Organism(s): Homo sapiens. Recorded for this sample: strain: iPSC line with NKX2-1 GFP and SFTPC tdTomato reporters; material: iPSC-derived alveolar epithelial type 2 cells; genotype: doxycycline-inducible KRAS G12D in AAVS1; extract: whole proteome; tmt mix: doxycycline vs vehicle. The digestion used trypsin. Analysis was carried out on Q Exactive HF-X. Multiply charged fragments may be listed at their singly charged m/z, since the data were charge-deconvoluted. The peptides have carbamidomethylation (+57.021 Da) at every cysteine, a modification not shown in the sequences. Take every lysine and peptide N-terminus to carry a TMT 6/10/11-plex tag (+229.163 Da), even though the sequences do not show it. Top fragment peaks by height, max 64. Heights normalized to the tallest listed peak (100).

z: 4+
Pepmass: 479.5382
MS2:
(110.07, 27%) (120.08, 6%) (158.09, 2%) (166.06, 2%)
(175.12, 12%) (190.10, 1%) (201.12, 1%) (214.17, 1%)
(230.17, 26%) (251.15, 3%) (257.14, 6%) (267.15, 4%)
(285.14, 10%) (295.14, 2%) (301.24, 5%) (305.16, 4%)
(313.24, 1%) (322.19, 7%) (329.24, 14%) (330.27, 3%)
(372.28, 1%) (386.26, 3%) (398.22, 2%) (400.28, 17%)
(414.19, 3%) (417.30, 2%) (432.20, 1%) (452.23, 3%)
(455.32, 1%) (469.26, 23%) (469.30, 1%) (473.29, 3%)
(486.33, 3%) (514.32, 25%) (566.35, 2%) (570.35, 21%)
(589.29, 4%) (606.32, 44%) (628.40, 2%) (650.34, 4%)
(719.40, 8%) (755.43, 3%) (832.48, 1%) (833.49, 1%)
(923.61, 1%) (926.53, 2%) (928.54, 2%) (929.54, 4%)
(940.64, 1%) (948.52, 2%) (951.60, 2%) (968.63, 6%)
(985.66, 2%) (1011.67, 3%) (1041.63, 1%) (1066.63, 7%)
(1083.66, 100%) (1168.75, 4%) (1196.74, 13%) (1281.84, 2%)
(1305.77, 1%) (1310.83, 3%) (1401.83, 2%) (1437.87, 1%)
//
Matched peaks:
- 175.12: y1
- 322.19: y2
- 469.26: y3
- 606.32: y4
- 719.40: y5
- 832.48: y6
- 1401.83: y9
- 329.24: b1
- 400.28: b2
- 514.32: b3
- 968.63: b5
- 1083.66: b6
- 1196.74: b7
- 158.09: y1-NH3
- 305.16: y2-NH3
- 452.23: y3-NH3
- 589.29: y4-NH3
- 951.60: b5-NH3
- 1066.63: b6-NH3
- 301.24: a1
- 372.28: a2
- 486.33: a3
- 940.64: a5
- 1168.75: a7
- 251.15: int. IH
- 257.14: int. HF-CO
- 267.15: int. FF-CO
- 285.14: int. HF
- 295.14: int. FF
- 398.22: int. IHF
- 432.20: int. HFF
- 455.32: int. PK
- 473.29: int. KD
- 570.35: int. PKD
- 110.07: immonium H
- 120.08: immonium F
- 230.17: intact tag
- 833.49: y6 13C
What it could be:
- VANPKDIIHFFR (99%)
Modifications: only the fixed ones
Monoisotopic mass: 1914.1245 Da
Error: -0.4 ppm
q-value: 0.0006
Source protein: Double-strand break repair protein MRE11 (MRE11, P49959)
Residues: 389-400
Order taken from the database: P4-K5